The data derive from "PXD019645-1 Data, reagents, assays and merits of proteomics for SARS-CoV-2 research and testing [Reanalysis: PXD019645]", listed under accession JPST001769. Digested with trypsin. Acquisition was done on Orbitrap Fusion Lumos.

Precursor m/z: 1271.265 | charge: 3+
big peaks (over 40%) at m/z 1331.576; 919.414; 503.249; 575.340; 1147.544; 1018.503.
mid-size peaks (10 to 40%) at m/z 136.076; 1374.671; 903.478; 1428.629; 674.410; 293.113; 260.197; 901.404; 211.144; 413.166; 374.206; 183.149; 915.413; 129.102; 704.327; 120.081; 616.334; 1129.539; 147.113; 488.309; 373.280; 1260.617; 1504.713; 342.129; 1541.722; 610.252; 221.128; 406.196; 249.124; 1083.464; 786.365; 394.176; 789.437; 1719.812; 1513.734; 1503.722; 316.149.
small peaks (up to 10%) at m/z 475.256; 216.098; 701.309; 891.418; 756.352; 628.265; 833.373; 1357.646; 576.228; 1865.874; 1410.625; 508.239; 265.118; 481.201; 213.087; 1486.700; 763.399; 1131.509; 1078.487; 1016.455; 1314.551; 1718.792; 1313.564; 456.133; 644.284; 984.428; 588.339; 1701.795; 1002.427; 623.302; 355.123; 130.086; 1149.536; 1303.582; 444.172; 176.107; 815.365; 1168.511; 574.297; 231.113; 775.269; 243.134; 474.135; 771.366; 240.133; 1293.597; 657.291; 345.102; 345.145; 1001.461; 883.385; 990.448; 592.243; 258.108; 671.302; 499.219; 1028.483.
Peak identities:
1331.58: b11
919.41: b7
503.25: int(PLYE)
575.34: y5
1147.54: y10
1018.50: y9
136.08: Imm-Y
1374.67: y12
903.48: y8
1428.63: b12
674.41: y6
293.11: int(YE)
260.20: y2
901.40: b7-H2O
211.14: int(PL)
413.17: int(PDEA)
374.21: int(PLY)
183.15: int(PL-CO)
129.10: y1-H2O
120.08: Imm-F
616.33: int(PLYEI)
1129.54: y10-H2O
147.11: y1
488.31: y4
373.28: y3
1260.62: y11
1504.71: y13 iso1
342.13: int(PDE)
1541.72: b13
610.25: b5-H2O
221.13: a2
406.20: int(LYE)
249.12: b2
394.18: b3-H2O
789.44: y7
1503.72: y13
316.15: int(SDI)
216.10: int(SQ)
891.42: a7
756.35: b6
628.27: b5
1357.65: y12-NH3
1865.87: y16
1410.63: b12-H2O
508.24: int(YSEK)
265.12: int(TY)
481.20: b4-H2O
213.09: int(PD)
1486.70: y13-NH3
763.40: int(PLYEIF)
1131.51: b9
1016.46: b8
1314.55: b11-NH3
1718.79: y15
1313.56: b11-H2O
1701.80: y15-NH3
623.30: int(PDEAPL)
130.09: y1-NH3
1303.58: a11
444.17: int(DNDV)
231.11: b2-H2O
243.13: int(EI)
771.37: b13²⁺
657.29: b11-H2O²⁺
345.10: int(DND)
1001.46: y9-NH3
258.11: int(QE)
499.22: b4
Best candidate: FTYSEKYPDEAPLYEIFSQENLEDNDVSDILK
Probability: 99%
Lower-ranked matches: none found
PTMs: none | Monoisotopic mass: 3810.7676 Da | Order not fixed by the main ion series: F1-T2, Y3-S4, E10-A11, Y14-I16, S18-Q19